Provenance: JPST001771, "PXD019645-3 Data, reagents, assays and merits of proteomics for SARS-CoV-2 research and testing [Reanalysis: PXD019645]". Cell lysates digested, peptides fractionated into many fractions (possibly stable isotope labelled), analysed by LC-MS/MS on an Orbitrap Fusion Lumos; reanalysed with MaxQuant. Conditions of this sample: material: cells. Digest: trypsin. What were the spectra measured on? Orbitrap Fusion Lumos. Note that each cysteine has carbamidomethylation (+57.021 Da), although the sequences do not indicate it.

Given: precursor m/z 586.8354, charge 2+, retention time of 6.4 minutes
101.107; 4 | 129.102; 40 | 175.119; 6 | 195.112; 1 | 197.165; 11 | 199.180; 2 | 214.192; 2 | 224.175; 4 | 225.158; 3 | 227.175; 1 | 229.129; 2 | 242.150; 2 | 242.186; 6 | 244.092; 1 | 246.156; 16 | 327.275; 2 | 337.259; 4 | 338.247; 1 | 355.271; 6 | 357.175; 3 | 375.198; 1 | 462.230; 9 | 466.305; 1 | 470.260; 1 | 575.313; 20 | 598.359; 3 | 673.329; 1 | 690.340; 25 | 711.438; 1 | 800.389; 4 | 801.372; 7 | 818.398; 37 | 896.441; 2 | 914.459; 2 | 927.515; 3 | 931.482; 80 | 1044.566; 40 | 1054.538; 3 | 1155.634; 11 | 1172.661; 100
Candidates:
#1 KLLQDISEAR 99%
Modified residues: none
Formula: C50H89N15O17
Calculated mass: 1171.6561 Da
Precursor error: +0.1 ppm
Matched intensity: 85%
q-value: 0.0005
Explained peaks:
101.107  a1
175.119  y1
199.180  int LL-CO
214.192  a2
224.175  b2-H2O
225.158  b2-NH3
227.175  int LL
229.129  y2-NH3
242.150  int LQ
242.186  b2
244.092  int QD
246.156  y2
327.275  a3
337.259  b3-H2O
338.247  b3-NH3
355.271  b3
357.175  int LQD
375.198  y3
462.230  y4
466.305  b4-NH3
470.260  int LLQD
575.313  y5
598.359  b5
690.340  y6
711.438  b6
800.389  y7-H2O
801.372  y7-NH3
818.398  y7
914.459  y8-NH3
927.515  b8
931.482  y8
1044.566  y9
1172.661  prec